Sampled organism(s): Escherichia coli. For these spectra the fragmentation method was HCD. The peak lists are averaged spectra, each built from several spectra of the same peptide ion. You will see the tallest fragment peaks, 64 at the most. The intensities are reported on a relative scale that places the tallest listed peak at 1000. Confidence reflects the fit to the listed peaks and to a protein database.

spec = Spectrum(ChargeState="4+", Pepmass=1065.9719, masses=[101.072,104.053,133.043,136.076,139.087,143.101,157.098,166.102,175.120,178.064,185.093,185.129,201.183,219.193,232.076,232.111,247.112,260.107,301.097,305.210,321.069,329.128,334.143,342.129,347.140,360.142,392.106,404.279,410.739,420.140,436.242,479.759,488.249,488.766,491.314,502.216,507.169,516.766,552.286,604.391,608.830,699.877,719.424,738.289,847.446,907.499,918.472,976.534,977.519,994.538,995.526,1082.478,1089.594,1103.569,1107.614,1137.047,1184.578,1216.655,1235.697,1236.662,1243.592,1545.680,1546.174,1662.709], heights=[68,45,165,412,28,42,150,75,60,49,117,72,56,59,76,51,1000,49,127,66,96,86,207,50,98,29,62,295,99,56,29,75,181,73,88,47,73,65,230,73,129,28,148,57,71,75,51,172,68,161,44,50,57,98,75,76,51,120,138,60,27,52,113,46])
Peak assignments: 101.072 = immonium Q, 104.053 = immonium M, 133.043 = immonium C(cam), 136.076 = immonium Y, 157.098 = int SP-CO, 185.093 = int SP, 185.129 = int AI, 232.076 = int AC[Carbamidomethyl], 232.111 = int C[Carbamidomethyl]V-CO, 247.112 = y2, 260.107 = int C[Carbamidomethyl]V, 305.210 = tag ion, 321.069 = int C[Carbamidomethyl]C[Carbamidomethyl], 329.128 = int C[Carbamidomethyl]VS-H2O, 334.143 = y3, 347.140 = int C[Carbamidomethyl]VS, 392.106 = int AC[Carbamidomethyl]C[Carbamidomethyl], 404.279 = b1, 420.140 = int C[Carbamidomethyl]C[Carbamidomethyl]V, 491.314 = b2, 507.169 = int C[Carbamidomethyl]C[Carbamidomethyl]VS, 604.391 = b3, 719.424 = b4, 907.499 = b6, 976.534 = b7-H2O, 994.538 = b7, 995.526 = b7 M+1, 1089.594 = b8-H2O, 1107.614 = b8, 1137.047 = b17 2+, 1235.697 = b9, 1545.680 = b24 2+, 1546.174 = b24 2+ M+1, 1662.709 = b26 2+
Interpretation: [iTRAQ8plex]-VSIDTSSLQYEN[Deamidated]DDLMRPDFNNDDYAIAC[Carbamidomethyl]C[Carbamidomethyl]VSPM (50%); [iTRAQ8plex]-VSIDTSSLQYENDDLMRPDFNN[Deamidated]DDYAIAC[Carbamidomethyl]C[Carbamidomethyl]VSPM (20%); [iTRAQ8plex]-VSIDTSSLQYENDDLMRPDFN[Deamidated]NDDYAIAC[Carbamidomethyl]C[Carbamidomethyl]VSPM (20%)
The peaks do not settle the modification site.
Protein match: Formate acetyltransferase 1 (pflB, P09373)
Residues: 391-424